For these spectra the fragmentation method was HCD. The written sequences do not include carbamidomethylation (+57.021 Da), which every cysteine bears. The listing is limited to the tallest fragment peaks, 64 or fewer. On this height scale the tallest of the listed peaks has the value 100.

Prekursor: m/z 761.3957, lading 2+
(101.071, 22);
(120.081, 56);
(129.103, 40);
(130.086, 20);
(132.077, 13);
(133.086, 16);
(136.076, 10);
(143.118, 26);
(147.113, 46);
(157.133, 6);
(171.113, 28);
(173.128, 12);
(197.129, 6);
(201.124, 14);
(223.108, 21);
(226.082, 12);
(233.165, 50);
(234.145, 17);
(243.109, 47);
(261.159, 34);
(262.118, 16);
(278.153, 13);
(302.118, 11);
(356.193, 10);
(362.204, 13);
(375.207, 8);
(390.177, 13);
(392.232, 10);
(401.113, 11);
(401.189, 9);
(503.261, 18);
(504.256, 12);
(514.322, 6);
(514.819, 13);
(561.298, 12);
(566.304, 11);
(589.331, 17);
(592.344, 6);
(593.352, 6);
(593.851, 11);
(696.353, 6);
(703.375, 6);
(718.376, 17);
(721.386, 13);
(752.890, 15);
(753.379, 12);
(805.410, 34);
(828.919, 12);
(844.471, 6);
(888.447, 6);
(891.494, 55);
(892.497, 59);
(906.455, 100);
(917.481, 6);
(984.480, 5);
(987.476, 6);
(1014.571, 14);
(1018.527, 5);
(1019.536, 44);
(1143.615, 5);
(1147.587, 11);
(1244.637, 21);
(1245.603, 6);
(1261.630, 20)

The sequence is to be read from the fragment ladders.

The precursor's neutral mass is 1520.777 Da, given m/z 761.3957 and charge 2+.

Here is the y series, read from the C-terminus and starting from water plus a proton (19.018):
y1 147.113: +128.095 = K
y2 234.145: +87.032 = S
y3 362.204: +128.059 = Q
y5 589.331: +227.127 = a gap consistent with A + R, or L/I + N, or Q + V
y6 718.376: +129.045 = E
y7 805.410: +87.034 = S
y8 906.455: +101.045 = T
y9 1019.536: +113.081 = L/I
y10 1147.587: +128.051 = Q
y11 1261.630: +114.043 = N
Step from the final y ion to the whole peptide (MH+): 260.15 = a gap consistent with F + L/I

b series from the N-terminal end, starting value H+ (1.007):
b2 261.159: +260.152 = a gap consistent with F + L/I
b3 375.207: +114.048 = N
b4 503.261: +128.054 = Q

Sequence with mass gaps: <gap 260.152>NQLTSE<gap 227.127>QSK. L stands for leucine or isoleucine, which have the same mass.

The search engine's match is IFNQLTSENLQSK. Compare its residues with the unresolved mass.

260.152 = IF (calculated 260.152)
227.127 = NL (calculated 227.127)
Peptide mass: 1520.783 Da (calculated).

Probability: 0.99
Fragment matches: immonium Q (101.071); immonium F (120.081); y1-H2O (129.103); y1-NH3 (130.086); y1 (147.113); a2 (233.165); y2 (234.145); internal NQ (243.109); b2 (261.159); internal FN (262.118); internal NQL (356.193); y3 (362.204); b3 (375.207); internal FNQ (390.177); b4 (503.261); y5 (589.331); y6 (718.376); p-NH3++ (752.890); y7 (805.410); y8-H2O (888.447); y8 (906.455); y9 (1019.536); y10 (1147.587); y11 (1261.630)